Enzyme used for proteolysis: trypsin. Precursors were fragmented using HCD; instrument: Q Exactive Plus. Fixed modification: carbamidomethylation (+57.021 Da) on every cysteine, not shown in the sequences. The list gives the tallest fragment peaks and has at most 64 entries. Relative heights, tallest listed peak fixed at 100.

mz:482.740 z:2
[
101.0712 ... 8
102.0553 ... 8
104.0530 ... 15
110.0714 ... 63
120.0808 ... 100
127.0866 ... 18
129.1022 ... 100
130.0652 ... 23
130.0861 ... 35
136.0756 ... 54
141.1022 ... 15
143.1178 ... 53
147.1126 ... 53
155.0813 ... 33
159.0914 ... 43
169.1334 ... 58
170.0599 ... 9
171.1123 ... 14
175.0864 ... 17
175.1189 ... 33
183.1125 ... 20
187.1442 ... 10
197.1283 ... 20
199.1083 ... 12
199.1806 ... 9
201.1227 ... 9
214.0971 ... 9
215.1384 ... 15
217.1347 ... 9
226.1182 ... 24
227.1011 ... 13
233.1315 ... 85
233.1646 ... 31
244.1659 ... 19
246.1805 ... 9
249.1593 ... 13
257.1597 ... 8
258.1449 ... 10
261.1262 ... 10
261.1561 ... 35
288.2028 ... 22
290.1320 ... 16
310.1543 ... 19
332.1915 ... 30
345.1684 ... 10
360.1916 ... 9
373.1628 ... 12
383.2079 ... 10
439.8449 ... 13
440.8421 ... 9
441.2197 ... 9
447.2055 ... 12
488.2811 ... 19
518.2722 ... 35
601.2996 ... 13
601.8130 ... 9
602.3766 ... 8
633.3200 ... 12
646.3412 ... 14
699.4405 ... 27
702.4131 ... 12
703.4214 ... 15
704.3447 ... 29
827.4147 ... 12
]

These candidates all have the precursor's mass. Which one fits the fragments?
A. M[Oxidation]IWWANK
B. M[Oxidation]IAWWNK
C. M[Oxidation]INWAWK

Select A (M[Oxidation]IWWANK). Looking at matched b and y ions, we get 7 for A, 5 for B and 3 for C.

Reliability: high, 99%
Annotated peaks:
129.1022: y1-H2O
233.1315: a2
147.1126: y1
159.0914: imm W
518.2722: y4
130.0861: y1-NH3
261.1561: y2
332.1915: y3
704.3447: y5
197.1283: b2-CH4SO
104.0530: imm M
447.2055: b3
261.1262: b2
383.2079: b3-CH4SO